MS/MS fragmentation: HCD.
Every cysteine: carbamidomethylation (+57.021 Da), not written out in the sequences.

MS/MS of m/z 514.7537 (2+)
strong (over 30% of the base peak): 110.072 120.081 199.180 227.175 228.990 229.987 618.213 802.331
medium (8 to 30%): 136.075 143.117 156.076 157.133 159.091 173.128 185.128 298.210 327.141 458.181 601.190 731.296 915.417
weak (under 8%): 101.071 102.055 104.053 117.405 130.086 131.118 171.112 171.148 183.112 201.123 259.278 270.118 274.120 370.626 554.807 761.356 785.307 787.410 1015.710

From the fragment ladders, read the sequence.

The precursor m/z of 514.7537 at charge 2+ translates to a neutral mass of 1027.493 Da.

We read the y series from the C-terminus, starting from water plus a proton (19.018):
y1 156.076: +137.058 = H
y2 270.118: +114.042 = N
y3 327.141: +57.023 = G
y4 458.181: +131.040 = M
y5 618.213: +160.032 = C(+57.02)
y6 731.296: +113.083 = L/I
y7 802.331: +71.035 = A
y8 915.417: +113.086 = L/I
MH+ exceeds the last y ion by 113.08, corresponding to L/I

b series (read from the N-terminus; start 1.007, a proton):
b2 227.175: +226.168 = tentatively L/I + L/I
b3 298.210: +71.035 = A

ILALCMGNH matches; calculated mass 1027.494 Da. The mass differences alone cannot distinguish L from I.

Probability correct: 99%
Marked peaks: immonium M 104.053, immonium H 110.072, y1 156.076, int LA-CO 157.133, int LA 185.128, a2 199.180, b2 227.175, y2 270.118, int LC 274.120, b3 298.210, y3 327.141, y4 458.181, y5-NH3 601.190, y5 618.213, y6 731.296, y7-NH3 785.307, y7 802.331, y8 915.417